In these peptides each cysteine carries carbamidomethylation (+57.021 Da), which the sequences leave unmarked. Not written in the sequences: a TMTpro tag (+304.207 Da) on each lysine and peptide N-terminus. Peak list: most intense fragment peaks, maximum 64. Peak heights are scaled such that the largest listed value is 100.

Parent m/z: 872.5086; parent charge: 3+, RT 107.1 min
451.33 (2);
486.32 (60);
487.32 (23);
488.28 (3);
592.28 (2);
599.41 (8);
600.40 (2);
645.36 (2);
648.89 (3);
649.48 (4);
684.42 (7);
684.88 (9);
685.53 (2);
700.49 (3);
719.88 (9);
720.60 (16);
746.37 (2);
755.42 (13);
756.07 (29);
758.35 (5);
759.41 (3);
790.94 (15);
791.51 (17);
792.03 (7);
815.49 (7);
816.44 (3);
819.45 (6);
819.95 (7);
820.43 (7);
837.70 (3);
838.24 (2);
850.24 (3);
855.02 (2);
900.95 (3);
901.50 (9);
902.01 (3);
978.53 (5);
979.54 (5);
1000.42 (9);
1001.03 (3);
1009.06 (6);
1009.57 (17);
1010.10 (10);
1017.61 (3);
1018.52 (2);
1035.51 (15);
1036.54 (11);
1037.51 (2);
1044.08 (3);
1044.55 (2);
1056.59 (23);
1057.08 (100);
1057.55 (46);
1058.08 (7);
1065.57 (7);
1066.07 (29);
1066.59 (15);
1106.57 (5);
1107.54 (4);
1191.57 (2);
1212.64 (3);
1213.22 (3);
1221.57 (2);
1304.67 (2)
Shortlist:
* GALVTPAVLGLAAAAGYDTLPTLR (90%)
PTMs: only the fixed ones
Elemental formula: C113[13C]7H200N28[15N]2O34
Matched intensity: 55%
Cleavages seen: 10 of 23
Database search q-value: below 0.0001
Residues the ladder does not order: G1-V4, T5-A12, P21-R24
Peak labels: [(486.32, "y4"), (487.32, "y4 isotope"), (599.41, "y5"), (600.40, "y5 isotope"), (645.36, "b4"), (684.88, "b12²⁺"), (700.49, "y6"), (719.88, "b13²⁺"), (755.42, "b14²⁺"), (790.94, "b15²⁺"), (815.49, "y7"), (816.44, "y7 isotope"), (901.50, "b17²⁺"), (978.53, "y8"), (1009.57, "b19²⁺"), (1017.61, "y9-H2O"), (1035.51, "y9"), (1036.54, "y9 isotope"), (1057.08, "b20-H2O²⁺"), (1066.07, "b20²⁺"), (1106.57, "y10"), (1107.54, "y10 isotope")]

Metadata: The biological material was derived from Streptomyces formicae. Sample conditions: material: whole-cell biomass; medium: SFM agar; time: 5 days growth. The proteins underwent trypsin digestion. Tandem mass spectra were obtained on Orbitrap Eclipse by means of CID fragmentation. Fragment tolerance: 0.5 m/z.